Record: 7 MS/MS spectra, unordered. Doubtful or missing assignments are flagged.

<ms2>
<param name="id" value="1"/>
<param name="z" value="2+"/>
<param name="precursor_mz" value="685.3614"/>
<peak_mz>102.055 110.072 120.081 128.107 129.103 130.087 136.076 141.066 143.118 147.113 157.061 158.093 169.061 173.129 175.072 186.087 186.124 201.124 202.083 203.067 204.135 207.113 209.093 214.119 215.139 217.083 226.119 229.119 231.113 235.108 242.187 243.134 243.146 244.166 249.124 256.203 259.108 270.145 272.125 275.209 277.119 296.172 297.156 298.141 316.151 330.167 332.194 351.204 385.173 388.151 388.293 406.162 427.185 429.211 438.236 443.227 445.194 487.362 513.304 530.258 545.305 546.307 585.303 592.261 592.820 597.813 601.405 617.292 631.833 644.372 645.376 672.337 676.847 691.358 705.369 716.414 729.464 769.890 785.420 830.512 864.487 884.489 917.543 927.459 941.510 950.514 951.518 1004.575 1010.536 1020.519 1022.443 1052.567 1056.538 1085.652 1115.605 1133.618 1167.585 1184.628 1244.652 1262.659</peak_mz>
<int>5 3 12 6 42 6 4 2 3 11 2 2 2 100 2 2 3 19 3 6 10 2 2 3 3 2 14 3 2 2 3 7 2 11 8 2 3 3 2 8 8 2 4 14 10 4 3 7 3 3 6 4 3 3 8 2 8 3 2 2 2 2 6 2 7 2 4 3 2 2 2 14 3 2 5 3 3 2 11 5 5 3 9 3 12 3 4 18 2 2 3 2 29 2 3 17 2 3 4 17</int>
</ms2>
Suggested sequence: ANKN(+0.98)GVISFSFGK
Posterior probability: 99%
Precursor mass error: +3.3 ppm; Share of listed intensity explained: 31%; Cleavages seen: 11 of 12
Fragment annotation: [(147.113, "y1"), (204.135, "y2"), (351.204, "y3"), (438.236, "y4"), (672.337, "y6"), (884.489, "y8"), (941.510, "y9"), (1056.538, "y10"), (1184.628, "y11"), (592.820, "y11²⁺"), (186.087, "b2"), (429.211, "b4"), (585.303, "b6"), (785.420, "b8"), (129.103, "y1-H2O"), (130.087, "y1-NH3"), (186.124, "y2-H2O"), (169.061, "b2-NH3"), (296.172, "b3-H2O"), (297.156, "b3-NH3"), (158.093, "a2"), (676.847, "parent-NH3²⁺"), (272.125, "internal-N(+0.98)GV"), (120.081, "imm. F")]

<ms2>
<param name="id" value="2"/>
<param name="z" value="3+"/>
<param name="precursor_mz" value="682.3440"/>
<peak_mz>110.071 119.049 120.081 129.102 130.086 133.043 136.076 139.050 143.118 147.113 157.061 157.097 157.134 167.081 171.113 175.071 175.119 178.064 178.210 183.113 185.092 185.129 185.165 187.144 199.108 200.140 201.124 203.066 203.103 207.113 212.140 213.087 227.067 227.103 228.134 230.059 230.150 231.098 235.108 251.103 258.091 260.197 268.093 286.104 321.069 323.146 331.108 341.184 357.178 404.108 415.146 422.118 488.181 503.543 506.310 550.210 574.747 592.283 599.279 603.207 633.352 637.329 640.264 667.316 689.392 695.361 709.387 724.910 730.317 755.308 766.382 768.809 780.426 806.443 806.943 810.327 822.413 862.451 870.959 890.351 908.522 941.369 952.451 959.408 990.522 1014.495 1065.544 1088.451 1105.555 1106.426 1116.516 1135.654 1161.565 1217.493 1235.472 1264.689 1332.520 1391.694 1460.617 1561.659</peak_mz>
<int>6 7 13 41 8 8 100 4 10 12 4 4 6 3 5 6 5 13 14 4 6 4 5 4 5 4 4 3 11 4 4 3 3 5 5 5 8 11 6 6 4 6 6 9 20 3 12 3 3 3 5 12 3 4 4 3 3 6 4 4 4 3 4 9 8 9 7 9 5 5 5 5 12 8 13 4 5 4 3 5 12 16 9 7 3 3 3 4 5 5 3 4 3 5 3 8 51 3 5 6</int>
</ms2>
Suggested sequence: no reliable match

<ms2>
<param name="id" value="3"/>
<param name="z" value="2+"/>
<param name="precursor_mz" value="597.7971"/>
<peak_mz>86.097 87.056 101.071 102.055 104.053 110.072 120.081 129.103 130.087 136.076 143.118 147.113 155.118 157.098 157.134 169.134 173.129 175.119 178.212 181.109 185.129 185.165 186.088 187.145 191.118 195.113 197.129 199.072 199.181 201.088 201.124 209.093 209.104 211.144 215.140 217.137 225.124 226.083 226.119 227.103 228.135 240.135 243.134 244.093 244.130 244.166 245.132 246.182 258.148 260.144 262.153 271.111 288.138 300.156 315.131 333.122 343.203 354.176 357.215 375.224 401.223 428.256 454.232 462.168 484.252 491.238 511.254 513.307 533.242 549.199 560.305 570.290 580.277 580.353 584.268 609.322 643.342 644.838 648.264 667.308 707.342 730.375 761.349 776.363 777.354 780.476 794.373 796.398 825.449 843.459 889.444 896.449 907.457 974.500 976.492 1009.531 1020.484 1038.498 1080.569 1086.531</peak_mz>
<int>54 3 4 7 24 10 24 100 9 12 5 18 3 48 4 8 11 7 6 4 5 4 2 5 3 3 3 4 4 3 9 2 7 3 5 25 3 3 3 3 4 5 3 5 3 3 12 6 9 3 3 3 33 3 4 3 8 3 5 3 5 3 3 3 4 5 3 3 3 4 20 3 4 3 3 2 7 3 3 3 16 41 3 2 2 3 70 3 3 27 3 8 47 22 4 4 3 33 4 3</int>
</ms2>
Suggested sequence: (+42.01)-IMLSM(+15.99)GQEVK isolated at M+1
Posterior probability: 90%
Share of listed intensity explained: 56%; Cleavages seen: 8 of 9
Fragment annotation: [(147.113, "y1"), (246.182, "y2"), (375.224, "y3"), (560.305, "y5"), (707.342, "y6"), (354.176, "y6²⁺"), (794.373, "y7"), (907.457, "y8"), (454.232, "y8²⁺"), (1038.498, "y9"), (129.103, "y1-H2O"), (130.087, "y1-NH3"), (357.215, "y3-H2O"), (643.342, "y6-CH4SO"), (730.375, "y7-CH4SO"), (776.363, "y7-H2O"), (777.354, "y7-NH3"), (843.459, "y8-CH4SO"), (889.444, "y8-H2O"), (974.500, "y9-CH4SO"), (1020.484, "y9-H2O"), (570.290, "b5-CH4SO"), (315.131, "internal-GQE"), (333.122, "internal-M(+15.99)GQ"), (462.168, "internal-M(+15.99)GQE"), (86.097, "imm. L/I"), (101.071, "imm. Q"), (102.055, "imm. E"), (104.053, "imm. M")]

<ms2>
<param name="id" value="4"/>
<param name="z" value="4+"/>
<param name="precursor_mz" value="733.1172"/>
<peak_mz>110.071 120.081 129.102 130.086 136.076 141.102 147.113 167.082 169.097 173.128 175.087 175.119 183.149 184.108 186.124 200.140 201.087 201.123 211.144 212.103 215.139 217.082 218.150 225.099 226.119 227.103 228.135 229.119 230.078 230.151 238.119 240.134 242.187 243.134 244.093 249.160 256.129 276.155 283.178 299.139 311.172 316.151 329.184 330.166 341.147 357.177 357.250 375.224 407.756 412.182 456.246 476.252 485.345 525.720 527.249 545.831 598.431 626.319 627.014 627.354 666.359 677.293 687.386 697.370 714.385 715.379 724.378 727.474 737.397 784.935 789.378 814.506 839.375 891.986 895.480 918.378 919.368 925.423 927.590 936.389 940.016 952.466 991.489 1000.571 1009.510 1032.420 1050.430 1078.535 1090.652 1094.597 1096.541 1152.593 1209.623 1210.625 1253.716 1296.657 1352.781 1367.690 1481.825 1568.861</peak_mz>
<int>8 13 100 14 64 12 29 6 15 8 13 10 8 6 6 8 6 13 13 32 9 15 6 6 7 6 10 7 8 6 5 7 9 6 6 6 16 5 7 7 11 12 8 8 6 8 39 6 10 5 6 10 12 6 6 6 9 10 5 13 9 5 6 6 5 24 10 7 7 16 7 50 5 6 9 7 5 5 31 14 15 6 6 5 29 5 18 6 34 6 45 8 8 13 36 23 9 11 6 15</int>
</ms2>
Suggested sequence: no peptide assigned

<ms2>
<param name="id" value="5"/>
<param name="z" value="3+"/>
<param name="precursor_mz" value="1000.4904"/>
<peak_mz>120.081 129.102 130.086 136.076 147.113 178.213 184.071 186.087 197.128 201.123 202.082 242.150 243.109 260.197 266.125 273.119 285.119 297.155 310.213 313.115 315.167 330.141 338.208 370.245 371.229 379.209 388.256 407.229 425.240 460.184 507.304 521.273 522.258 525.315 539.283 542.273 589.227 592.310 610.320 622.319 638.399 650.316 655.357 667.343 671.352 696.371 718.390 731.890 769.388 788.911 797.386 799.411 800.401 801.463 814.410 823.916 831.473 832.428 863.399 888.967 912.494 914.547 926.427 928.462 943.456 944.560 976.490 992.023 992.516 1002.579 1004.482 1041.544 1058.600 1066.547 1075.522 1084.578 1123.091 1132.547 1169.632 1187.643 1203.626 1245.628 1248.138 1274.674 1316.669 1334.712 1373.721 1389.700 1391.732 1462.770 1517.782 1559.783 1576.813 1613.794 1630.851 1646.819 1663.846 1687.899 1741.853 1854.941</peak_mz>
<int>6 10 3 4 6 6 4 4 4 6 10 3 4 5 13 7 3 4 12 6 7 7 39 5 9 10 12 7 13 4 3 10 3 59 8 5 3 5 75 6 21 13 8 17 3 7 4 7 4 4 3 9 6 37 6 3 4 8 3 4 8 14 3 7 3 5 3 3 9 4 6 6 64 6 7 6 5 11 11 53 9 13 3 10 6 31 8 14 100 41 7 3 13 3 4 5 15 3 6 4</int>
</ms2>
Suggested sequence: (+42.01)-S(+79.97)LEEPM(+15.99)RQIISNAGFEGSIYIHQIK isolated at M+1
Posterior probability: 98%
Share of listed intensity explained: 59%; Cleavages seen: 15 of 24
Fragment annotation: [(147.113, "y1"), (260.197, "y2"), (388.256, "y3"), (525.315, "y4"), (638.399, "y5"), (801.463, "y6"), (914.547, "y7"), (1058.600, "y9"), (1187.643, "y10"), (1334.712, "y11"), (1391.732, "y12"), (696.371, "y12²⁺"), (1462.770, "y13"), (731.890, "y13²⁺"), (1576.813, "y14"), (788.911, "y14²⁺"), (1663.846, "y15"), (832.428, "y15²⁺"), (888.967, "y16²⁺"), (129.102, "y1-H2O"), (130.086, "y1-NH3"), (370.245, "y3-H2O"), (371.229, "y3-NH3"), (507.304, "y4-H2O"), (1169.632, "y10-H2O"), (1373.721, "y12-H2O"), (1559.783, "y14-NH3"), (1646.819, "y15-NH3"), (823.916, "y15-NH3²⁺"), (184.071, "internal-SN-H2O"), (186.087, "internal-NA"), (201.123, "internal-IS"), (202.082, "internal-SN"), (242.150, "internal-QI"), (243.109, "internal-NAG"), (266.125, "internal-HQ"), (273.119, "internal-SNA"), (297.155, "internal-ISN-H2O"), (315.167, "internal-ISN"), (330.141, "internal-SNAG"), (379.209, "internal-IHQ"), (542.273, "internal-YIHQ"), (120.081, "imm. F"), (136.076, "imm. Y")]

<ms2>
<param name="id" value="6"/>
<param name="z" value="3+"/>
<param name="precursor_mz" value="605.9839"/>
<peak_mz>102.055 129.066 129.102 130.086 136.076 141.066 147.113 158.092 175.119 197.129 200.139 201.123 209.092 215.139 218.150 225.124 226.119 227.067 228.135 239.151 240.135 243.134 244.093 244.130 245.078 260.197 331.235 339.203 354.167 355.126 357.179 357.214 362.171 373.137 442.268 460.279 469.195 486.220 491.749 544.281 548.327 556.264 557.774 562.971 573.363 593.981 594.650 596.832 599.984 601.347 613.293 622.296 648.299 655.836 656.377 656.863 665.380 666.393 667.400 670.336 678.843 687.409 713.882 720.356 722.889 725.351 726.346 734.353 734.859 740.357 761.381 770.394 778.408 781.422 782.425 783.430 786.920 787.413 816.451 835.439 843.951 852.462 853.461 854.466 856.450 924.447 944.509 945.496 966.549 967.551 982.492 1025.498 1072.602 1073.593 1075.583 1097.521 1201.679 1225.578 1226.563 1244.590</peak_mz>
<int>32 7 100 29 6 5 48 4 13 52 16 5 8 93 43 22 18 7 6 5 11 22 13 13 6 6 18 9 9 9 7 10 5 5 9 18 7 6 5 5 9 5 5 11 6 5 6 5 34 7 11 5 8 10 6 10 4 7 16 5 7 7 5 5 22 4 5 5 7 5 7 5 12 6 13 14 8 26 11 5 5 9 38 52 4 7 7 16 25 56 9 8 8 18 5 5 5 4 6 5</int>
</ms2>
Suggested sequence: ELEDQKKEENIQ(+0.98)IAK
Posterior probability: 99%
Precursor mass error: +2.0 ppm; Share of listed intensity explained: 60%; Cleavages seen: 14 of 14
Fragment annotation: [(147.113, "y1"), (218.150, "y2"), (331.235, "y3"), (460.279, "y4"), (573.363, "y5"), (687.409, "y6"), (816.451, "y7"), (945.496, "y8"), (1073.593, "y9"), (1201.679, "y10"), (601.347, "y10²⁺"), (665.380, "y11²⁺"), (722.889, "y12²⁺"), (787.413, "y13²⁺"), (843.951, "y14²⁺"), (562.971, "y14³⁺"), (243.134, "b2"), (622.296, "b10²⁺"), (678.843, "b11²⁺"), (129.102, "y1-H2O"), (130.086, "y1-NH3"), (200.139, "y2-H2O"), (201.123, "y2-NH3"), (442.268, "y4-H2O"), (656.377, "y11-H2O²⁺"), (656.863, "y11-NH3²⁺"), (713.882, "y12-H2O²⁺"), (778.408, "y13-H2O²⁺"), (225.124, "b2-H2O"), (354.167, "b3-H2O"), (469.195, "b4-H2O"), (725.351, "b6-H2O"), (726.346, "b6-NH3"), (982.492, "b8-H2O"), (491.749, "b8-H2O²⁺"), (556.264, "b9-H2O²⁺"), (1225.578, "b10-H2O"), (1226.563, "b10-NH3"), (613.293, "b10-H2O²⁺"), (670.336, "b11-NH3²⁺"), (734.353, "b12-H2O²⁺"), (734.859, "b12-NH3²⁺"), (102.055, "a1"), (215.139, "a2"), (599.984, "parent-H2O³⁺"), (227.067, "internal-ED-H2O"), (228.135, "internal-NI"), (244.093, "internal-DQ"), (245.078, "internal-ED"), (355.126, "internal-EDQ-H2O"), (357.179, "internal-ENI"), (373.137, "internal-EDQ"), (486.220, "internal-LEDQ")]

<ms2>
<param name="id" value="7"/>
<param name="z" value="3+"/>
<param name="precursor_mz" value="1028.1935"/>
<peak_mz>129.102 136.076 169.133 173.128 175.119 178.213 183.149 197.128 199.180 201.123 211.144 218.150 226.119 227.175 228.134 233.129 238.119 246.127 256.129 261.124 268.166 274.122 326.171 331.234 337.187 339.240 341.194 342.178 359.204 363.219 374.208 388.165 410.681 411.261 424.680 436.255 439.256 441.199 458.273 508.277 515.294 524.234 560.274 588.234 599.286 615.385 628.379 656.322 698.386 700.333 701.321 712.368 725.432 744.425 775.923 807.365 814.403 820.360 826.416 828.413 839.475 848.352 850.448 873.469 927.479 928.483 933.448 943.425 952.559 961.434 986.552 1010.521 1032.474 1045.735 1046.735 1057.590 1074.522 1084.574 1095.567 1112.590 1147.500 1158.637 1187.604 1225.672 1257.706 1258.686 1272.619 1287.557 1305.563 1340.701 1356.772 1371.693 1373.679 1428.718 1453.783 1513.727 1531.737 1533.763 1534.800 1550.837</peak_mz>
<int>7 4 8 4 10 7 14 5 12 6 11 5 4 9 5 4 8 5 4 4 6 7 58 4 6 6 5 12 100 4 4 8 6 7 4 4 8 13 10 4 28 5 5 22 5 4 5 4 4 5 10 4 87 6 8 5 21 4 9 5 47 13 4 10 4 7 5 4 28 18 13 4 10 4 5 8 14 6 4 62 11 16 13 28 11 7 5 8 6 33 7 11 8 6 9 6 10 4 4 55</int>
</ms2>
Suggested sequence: ILPVEDM(+15.99)PYLADGTPLDIC(+57.02)LNPLGVPSR isolated at M+1
Posterior probability: 99%
Share of listed intensity explained: 71%; Cleavages seen: 18 of 27
Fragment annotation: [(175.119, "y1"), (359.204, "y3"), (458.273, "y4"), (515.294, "y5"), (628.379, "y6"), (725.432, "y7"), (363.219, "y7²⁺"), (839.475, "y8"), (952.559, "y9"), (1112.590, "y10"), (1225.672, "y11"), (1340.701, "y12"), (1453.783, "y13"), (1550.837, "y14"), (775.923, "y14²⁺"), (227.175, "b2"), (814.403, "b7"), (1074.522, "b9"), (1187.604, "b10"), (1373.679, "b12"), (1531.737, "b14"), (341.194, "y3-H2O"), (342.178, "y3-NH3"), (1095.567, "y10-NH3"), (1010.521, "b9-CH4SO"), (1513.727, "b14-H2O"), (199.180, "a2"), (169.133, "internal-PV-CO"), (183.149, "internal-LP-CO"), (197.128, "internal-PV"), (211.144, "internal-LP"), (228.134, "internal-LN"), (233.129, "internal-PY-CO"), (238.119, "internal-GTP-H2O"), (246.127, "internal-IC(+57.02)-CO"), (256.129, "internal-GTP"), (261.124, "internal-PY"), (268.166, "internal-PLG"), (274.122, "internal-IC(+57.02)"), (326.171, "internal-PVE"), (374.208, "internal-PYL"), (388.165, "internal-C(+57.02)LN"), (439.256, "internal-LPVE"), (441.199, "internal-PVED"), (560.274, "internal-PYLAD"), (588.234, "internal-PVEDM(+15.99)"), (599.286, "internal-PLDIC(+57.02)"), (712.368, "internal-PLDIC(+57.02)L"), (136.076, "imm. Y")]

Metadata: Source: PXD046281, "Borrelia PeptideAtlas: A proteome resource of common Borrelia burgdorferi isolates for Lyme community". Source species: Borreliella burgdorferi. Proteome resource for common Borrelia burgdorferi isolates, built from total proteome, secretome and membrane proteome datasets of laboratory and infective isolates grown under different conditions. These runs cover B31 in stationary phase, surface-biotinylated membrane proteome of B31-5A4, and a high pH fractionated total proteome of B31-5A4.